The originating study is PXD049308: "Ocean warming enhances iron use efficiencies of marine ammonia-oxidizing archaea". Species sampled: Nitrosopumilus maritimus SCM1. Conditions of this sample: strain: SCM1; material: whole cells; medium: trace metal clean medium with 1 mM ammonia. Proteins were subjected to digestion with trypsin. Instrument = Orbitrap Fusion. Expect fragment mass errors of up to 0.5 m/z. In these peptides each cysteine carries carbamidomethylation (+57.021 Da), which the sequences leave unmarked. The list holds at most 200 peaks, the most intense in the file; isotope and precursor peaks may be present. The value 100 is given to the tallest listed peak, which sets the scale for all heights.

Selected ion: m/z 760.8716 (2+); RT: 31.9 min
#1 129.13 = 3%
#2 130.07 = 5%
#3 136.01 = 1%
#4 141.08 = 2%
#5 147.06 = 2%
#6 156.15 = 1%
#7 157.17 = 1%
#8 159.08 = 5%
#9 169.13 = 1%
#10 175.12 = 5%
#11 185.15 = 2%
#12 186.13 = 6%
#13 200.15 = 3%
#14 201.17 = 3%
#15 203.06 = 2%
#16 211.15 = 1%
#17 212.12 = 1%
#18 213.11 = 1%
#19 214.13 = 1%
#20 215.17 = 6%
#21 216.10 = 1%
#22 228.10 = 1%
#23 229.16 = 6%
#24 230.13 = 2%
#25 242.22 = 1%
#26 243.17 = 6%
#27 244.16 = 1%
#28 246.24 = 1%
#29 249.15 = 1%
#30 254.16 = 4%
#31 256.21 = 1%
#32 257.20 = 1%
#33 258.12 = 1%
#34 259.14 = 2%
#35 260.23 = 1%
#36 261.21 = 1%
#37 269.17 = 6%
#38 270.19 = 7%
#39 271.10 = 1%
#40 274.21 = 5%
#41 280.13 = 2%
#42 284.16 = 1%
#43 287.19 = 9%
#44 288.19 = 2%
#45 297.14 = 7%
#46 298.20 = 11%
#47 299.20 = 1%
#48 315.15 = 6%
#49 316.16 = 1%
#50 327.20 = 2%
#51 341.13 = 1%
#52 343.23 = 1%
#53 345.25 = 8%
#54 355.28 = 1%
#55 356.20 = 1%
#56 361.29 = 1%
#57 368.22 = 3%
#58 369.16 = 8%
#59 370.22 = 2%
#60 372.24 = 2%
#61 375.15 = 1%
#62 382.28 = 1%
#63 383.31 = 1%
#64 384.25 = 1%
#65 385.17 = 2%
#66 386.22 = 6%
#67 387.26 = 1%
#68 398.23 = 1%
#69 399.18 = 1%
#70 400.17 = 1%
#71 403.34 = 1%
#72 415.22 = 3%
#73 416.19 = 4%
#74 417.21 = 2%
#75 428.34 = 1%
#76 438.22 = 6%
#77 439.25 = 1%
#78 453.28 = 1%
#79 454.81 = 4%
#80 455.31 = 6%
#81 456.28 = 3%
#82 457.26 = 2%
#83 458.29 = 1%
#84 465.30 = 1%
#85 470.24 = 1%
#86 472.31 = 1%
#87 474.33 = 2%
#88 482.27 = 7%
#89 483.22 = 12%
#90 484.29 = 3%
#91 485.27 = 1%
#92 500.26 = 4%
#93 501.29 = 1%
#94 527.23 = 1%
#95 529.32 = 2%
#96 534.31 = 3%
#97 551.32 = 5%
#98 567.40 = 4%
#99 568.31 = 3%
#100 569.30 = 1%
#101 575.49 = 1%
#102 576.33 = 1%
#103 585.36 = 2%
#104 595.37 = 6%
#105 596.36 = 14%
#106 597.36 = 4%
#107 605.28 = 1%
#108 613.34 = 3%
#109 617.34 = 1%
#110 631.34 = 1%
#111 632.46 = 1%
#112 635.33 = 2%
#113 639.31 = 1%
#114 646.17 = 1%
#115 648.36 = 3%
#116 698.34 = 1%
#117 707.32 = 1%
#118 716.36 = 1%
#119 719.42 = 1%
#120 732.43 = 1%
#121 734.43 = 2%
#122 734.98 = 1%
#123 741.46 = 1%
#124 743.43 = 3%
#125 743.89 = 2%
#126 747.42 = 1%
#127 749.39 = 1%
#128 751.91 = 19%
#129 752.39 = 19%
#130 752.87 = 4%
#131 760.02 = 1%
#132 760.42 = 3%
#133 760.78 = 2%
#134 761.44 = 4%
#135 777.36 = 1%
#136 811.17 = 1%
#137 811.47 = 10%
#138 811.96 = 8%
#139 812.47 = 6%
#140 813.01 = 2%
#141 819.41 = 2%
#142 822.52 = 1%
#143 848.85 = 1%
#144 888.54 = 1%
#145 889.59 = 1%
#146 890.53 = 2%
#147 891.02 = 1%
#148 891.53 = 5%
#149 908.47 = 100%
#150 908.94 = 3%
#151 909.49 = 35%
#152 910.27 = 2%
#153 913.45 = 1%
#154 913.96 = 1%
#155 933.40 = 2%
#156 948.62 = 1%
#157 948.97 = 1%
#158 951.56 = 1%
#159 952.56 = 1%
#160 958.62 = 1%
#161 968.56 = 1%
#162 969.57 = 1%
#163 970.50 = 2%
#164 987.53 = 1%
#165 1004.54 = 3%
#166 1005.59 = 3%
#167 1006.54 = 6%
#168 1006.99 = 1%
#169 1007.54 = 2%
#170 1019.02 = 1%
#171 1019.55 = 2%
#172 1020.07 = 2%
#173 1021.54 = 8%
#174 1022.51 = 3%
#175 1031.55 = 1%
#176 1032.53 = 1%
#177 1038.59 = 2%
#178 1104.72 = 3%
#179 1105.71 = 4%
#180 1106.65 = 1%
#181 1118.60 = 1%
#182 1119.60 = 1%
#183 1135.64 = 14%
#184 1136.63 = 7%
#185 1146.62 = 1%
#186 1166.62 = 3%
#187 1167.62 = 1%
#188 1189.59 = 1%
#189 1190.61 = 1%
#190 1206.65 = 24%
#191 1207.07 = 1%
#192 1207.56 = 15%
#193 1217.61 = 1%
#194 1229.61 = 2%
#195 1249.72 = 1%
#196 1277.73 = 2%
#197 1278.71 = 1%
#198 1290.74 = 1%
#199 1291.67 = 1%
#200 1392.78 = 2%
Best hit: QWANIPYNMEVR
Probability correct: 0.99
Other contenders: none close
PTMs: none | Calculated mass: 1519.7242 Da | Error: +2.9 ppm | Explained intensity: 44% | Cleavages seen: 9 of 11 | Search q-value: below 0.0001 | Measured neutral mass: 1519.729 Da
Assignments: y1 (175.12); y2 (274.21); y4 (534.31); y5 (648.36); y6 (811.47); y7 (908.47); y7²⁺ (454.81); y8 (1021.54); y9 (1135.64); y10 (1206.65); b2 (315.15); b4 (500.26); b5 (613.34); y7-NH3 (891.53); y8-NH3 (1004.54); b2-H2O (297.14); b2-NH3 (298.20); b3-H2O (368.22); b3-NH3 (369.16); b4-H2O (482.27); b4-NH3 (483.22); b5-H2O (595.37); b5-NH3 (596.36); b10-H2O (1229.61); a2 (287.19); prec-H2O²⁺ (751.91); immonium W (159.08); b3-NH3 13C (370.22); b4-NH3 13C (484.29); b4 13C (501.29); b5-NH3 13C (597.36); y8 13C (1022.51); y9 13C (1136.63)